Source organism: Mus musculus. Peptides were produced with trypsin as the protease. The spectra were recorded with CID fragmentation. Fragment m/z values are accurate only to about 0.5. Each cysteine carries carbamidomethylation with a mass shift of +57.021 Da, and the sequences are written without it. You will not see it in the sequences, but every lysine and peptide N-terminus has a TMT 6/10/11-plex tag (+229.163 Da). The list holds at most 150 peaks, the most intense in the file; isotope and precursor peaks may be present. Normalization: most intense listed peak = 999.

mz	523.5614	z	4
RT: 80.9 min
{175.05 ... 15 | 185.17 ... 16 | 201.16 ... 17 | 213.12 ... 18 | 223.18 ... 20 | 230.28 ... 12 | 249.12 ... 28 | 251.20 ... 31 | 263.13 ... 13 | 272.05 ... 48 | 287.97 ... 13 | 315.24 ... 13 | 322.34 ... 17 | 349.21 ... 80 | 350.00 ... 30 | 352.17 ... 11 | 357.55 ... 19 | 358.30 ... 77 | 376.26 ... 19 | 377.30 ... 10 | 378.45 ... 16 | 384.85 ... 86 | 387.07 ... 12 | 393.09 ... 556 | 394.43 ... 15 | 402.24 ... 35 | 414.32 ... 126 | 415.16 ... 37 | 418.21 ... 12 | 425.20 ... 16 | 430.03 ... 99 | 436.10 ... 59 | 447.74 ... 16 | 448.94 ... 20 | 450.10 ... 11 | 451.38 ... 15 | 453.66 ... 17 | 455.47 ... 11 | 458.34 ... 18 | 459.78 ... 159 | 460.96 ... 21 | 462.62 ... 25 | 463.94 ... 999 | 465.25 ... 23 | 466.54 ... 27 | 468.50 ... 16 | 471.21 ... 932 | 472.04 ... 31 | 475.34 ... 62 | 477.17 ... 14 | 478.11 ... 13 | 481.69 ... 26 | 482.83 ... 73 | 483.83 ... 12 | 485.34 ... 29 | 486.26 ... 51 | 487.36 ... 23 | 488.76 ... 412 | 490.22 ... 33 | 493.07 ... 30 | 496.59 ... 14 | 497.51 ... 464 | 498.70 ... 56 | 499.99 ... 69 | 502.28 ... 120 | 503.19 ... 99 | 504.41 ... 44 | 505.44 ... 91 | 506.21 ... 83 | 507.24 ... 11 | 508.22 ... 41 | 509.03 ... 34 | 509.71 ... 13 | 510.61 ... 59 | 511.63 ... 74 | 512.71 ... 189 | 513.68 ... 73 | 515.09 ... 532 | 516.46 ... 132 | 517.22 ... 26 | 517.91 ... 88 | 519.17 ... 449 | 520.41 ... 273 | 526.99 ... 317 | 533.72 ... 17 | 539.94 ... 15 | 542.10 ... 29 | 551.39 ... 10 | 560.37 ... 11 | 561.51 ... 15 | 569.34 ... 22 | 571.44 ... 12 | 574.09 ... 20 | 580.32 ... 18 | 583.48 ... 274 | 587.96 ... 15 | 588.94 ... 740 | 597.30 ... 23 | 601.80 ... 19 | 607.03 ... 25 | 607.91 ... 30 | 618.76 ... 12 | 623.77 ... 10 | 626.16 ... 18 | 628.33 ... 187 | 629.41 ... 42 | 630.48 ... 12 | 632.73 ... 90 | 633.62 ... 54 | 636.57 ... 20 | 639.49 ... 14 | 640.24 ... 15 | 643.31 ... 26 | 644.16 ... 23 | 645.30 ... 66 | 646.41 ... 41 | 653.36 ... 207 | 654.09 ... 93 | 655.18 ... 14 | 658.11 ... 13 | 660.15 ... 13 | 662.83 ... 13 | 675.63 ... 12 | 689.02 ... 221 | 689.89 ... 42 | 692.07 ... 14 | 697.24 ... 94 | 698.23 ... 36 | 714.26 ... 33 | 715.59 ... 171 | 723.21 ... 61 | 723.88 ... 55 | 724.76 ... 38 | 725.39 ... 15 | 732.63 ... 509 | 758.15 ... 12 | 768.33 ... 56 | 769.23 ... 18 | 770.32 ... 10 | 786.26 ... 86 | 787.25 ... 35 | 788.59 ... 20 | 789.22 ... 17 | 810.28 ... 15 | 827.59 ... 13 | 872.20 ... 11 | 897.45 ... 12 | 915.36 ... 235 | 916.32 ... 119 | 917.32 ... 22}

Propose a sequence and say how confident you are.
* ATLLSAEHIVIATGGRPR (confident)

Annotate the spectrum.
  272.05 y2
  643.31 y6
  714.26 y7
  414.32 y8 2+
  463.94 y9 2+
  588.94 y11 2+
  393.09 y11 3+
  653.36 y12 2+
  689.02 y13 2+
  459.78 y13 3+
  732.63 y14 2+
  488.76 y14 3+
  402.24 b2
  515.09 b3
  628.33 b4
  786.26 b6
  915.36 b7
  526.99 b8 2+
  583.48 b9 2+
  632.73 b10 2+
  697.24 y7-NH3 or b5-H2O
  519.17 prec-H2O 4+
  629.41 b4 13C
  787.25 b6 13C
  916.32 b7 13C

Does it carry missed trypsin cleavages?
No.

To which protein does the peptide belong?
Thioredoxin reductase 2, mitochondrial (Txnrd2, Q9JLT4), residues 176 to 193.

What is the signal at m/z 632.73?
Assignment for m/z 632.73: b10 2+, i.e. the first 10 residues (ATLLSAEHIV), charge 2+.

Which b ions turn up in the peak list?
b2, b3, b4, b6, b7, b8, b9 and b10.